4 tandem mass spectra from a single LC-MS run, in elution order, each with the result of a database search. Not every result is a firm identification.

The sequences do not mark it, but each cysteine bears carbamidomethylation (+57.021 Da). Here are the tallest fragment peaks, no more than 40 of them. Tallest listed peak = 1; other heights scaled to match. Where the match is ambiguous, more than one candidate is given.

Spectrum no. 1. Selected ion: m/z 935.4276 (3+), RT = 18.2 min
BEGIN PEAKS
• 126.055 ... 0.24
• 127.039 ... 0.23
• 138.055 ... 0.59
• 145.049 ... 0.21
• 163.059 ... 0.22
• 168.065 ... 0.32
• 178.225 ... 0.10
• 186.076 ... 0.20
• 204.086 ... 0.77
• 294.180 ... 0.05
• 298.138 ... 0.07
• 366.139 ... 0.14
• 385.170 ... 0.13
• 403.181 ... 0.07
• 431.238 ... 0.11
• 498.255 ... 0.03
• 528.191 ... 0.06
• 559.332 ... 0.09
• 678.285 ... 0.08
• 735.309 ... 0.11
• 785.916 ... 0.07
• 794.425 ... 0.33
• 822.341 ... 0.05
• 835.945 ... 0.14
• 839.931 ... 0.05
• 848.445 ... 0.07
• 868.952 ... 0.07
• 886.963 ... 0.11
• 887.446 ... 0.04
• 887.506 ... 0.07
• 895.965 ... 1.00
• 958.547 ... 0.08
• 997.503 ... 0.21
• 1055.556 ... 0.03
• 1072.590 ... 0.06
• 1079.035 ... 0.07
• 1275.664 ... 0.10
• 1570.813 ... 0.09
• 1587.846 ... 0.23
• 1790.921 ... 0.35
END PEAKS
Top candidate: DSLSIN[Glycan:HexNAc2Hex5]ATNIKHFK
Match confidence: good, 90%
Also possible: none in contention
Theoretical neutral mass: 2803.2645 Da
Stretches of unproven order: D1-S4, T8-I10, F13-K14
Peaks accounted for: y2 (294.18), y3 (431.24), y4 (559.33), y7 (887.51), y8 (958.55), y9 (1072.59), b4 (403.18), y9-NH3 (1055.56), b3-H2O (298.14), b4-H2O (385.17), b5-H2O (498.26), HexNAc fragment oxonium (138.06), HexNAc-2H2O oxonium (168.07), HexNAc-H2O oxonium (186.08), HexNAc oxonium (204.09), HexHexNAc oxonium (366.14), Hex2HexNAc oxonium (528.19), Y0^2 (794.43), Y1^2 (895.97), Y2^2 (997.50), Y0 (1587.85), Y1 (1790.92)

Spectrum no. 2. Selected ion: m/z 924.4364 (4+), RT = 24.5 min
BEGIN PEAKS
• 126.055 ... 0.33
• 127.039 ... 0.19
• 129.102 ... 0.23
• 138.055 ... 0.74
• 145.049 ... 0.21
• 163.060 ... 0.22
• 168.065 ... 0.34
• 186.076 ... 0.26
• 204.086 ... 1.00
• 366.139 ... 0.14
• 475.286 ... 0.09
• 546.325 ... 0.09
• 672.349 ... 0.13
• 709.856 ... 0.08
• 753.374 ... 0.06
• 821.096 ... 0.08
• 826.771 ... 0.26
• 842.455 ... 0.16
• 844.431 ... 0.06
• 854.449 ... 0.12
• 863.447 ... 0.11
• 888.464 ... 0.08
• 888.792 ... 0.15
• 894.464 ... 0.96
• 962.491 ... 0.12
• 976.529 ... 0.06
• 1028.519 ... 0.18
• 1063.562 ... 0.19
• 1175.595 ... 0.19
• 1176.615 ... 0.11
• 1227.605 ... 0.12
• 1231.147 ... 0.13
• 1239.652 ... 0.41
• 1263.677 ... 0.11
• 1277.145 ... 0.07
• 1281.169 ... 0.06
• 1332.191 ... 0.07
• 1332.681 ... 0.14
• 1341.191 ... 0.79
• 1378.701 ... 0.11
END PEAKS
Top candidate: KVCNGIGIGEFKDSLSIN[Glycan:HexNAc2Hex5]ATNIK
Match confidence: good, 90%
Also possible: none in contention
Theoretical neutral mass: 3693.7177 Da
Stretches of unproven order: K1-I6, G7-I8, G9-E10, K12-D13, L15-N18, T20-K23
Peaks accounted for: y4 (475.29), y5 (546.33), b6 (672.35), b8 (842.46), b10 (1028.52), b11 (1175.60), b13^2 (709.86), b14^2 (753.37), y1-H2O (129.10), b16-H2O^2 (844.43), HexNAc fragment oxonium (138.06), HexNAc-2H2O oxonium (168.07), HexNAc-H2O oxonium (186.08), HexNAc oxonium (204.09), HexHexNAc oxonium (366.14), Y0^3 (826.77), Y1^3 (894.46), Y0^2 (1239.65), Y1^2 (1341.19)

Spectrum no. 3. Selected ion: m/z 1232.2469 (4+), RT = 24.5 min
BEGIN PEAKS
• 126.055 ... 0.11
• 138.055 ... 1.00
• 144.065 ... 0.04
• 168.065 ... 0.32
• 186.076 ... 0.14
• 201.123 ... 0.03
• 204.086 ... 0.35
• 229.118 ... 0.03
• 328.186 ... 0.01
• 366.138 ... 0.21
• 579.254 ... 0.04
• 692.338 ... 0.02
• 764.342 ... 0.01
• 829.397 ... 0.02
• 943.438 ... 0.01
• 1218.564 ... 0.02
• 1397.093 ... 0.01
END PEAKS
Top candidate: none found

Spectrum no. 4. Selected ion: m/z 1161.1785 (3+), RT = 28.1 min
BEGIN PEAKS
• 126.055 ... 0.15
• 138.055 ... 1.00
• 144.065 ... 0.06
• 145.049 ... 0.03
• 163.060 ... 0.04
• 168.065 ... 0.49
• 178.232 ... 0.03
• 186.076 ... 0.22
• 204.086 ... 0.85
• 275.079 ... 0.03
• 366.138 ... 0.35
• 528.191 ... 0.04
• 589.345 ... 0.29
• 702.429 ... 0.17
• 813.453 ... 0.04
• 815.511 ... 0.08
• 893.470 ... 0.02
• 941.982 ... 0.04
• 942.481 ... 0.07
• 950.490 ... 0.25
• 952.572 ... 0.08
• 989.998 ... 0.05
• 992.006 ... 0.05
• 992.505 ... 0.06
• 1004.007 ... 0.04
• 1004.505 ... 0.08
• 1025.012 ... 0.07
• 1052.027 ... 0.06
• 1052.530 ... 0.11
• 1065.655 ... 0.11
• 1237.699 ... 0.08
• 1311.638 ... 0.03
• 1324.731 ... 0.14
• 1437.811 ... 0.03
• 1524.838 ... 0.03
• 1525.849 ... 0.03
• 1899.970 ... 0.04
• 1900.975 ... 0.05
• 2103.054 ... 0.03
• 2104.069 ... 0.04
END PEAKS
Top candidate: N[Glycan:HexNAc3Hex6]CTSISGDLHILPVAFR
Match confidence: good, 90%
Also possible: none in contention
Theoretical neutral mass: 3480.5223 Da
Stretches of unproven order: G7-D8, P13-R17
Peaks accounted for: y5 (589.35), y6 (702.43), y7 (815.51), y8 (952.57), y9 (1065.66), y11 (1237.70), y12 (1324.73), y13 (1437.81), y14 (1524.84), y15^2 (813.45), y16^2 (893.47), b2 (275.08), b12 (1311.64), HexNAc fragment oxonium (138.06), HexNAc fragment oxonium (144.07), HexNAc-2H2O oxonium (168.07), HexNAc-H2O oxonium (186.08), HexNAc oxonium (204.09), HexHexNAc oxonium (366.14), Hex2HexNAc oxonium (528.19), Y0^2 (950.49), Y1^2 (1052.03), Y0 (1899.97), Y1 (2103.05), Y1^2+i (1052.53), y14+i (1525.85), Y0+i (1900.98), Y1+i (2104.07)

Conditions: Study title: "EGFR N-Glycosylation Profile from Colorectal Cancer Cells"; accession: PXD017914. The sample comes from Homo sapiens. Sample conditions: material: EGFR immunoprecipitate from colorectal cancer cells (in-gel digest); extract: EGFR immunoprecipitation, ~170 kDa gel band. Digest: trypsin. Mass spectrometer Orbitrap Fusion, fragmentation HCD.